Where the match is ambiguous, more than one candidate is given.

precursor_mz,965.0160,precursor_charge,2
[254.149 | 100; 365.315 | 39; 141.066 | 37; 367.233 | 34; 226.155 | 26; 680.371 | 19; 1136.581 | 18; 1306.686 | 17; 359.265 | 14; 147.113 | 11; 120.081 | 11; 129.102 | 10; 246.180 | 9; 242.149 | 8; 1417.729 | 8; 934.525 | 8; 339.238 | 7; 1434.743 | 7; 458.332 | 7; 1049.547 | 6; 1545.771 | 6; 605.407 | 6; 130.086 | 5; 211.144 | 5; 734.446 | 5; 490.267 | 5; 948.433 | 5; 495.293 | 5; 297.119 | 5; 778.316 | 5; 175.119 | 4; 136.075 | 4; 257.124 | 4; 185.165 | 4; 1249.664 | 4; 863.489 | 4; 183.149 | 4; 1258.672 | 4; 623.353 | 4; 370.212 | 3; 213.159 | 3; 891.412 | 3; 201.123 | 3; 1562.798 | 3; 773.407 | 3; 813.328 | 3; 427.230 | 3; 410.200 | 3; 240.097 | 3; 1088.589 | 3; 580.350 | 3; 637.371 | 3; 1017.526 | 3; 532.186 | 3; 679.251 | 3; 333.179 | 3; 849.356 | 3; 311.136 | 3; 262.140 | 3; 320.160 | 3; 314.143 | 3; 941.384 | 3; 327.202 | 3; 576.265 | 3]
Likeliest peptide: (carb)-PLLQQGLSDAEEFVIVK (99%)
PTMs: carbamylation on the N-terminus | Protein match: Phosphoinositide 3-kinase regulatory subunit 4 (PIK3R4, Q99570) | Position in protein: 618-634 | Taxon: Homo sapiens | Neutral mass: 1928.017 Da
Peaks accounted for: 254.15 -> b2+, 141.07 -> b1+, 367.23 -> b3+, 226.16 -> a2+, 680.37 -> b6+, 1136.58 -> y10+, 1306.69 -> y12+, 359.27 -> y3+, 147.11 -> y1+, 120.08 -> imm. F, 129.10 -> y1-H2O+, 246.18 -> y2+, 242.15 -> int. LQ, 1417.73 -> y13-NH3+, 934.53 -> y8+, 339.24 -> a3+, 1434.74 -> y13+, 458.33 -> y4+, 1049.55 -> y9+, 1545.77 -> y14-NH3+, 605.41 -> y5+, 130.09 -> y1-NH3+, 734.45 -> y6+, 495.29 -> b4+, 257.12 -> int. QQ, 185.17 -> int. VI-CO, 1249.66 -> y11+, 863.49 -> y7+, 623.35 -> b5+, 213.16 -> int. VI, 201.12 -> int. LS, 1562.80 -> y14+, 427.23 -> int. LQQG, 314.14 -> int. QQG

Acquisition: The biological material was derived from Homo sapiens. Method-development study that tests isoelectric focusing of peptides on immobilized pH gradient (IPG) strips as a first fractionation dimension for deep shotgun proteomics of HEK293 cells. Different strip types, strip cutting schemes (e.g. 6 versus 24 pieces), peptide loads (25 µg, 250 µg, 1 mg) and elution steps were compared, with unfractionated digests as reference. Conditions of this sample: run type: fraction series; strain: HEK293; material: cells; dose: 250 µg peptide; fraction: 01. Digest: trypsin. The peptide ions were fragmented by HCD.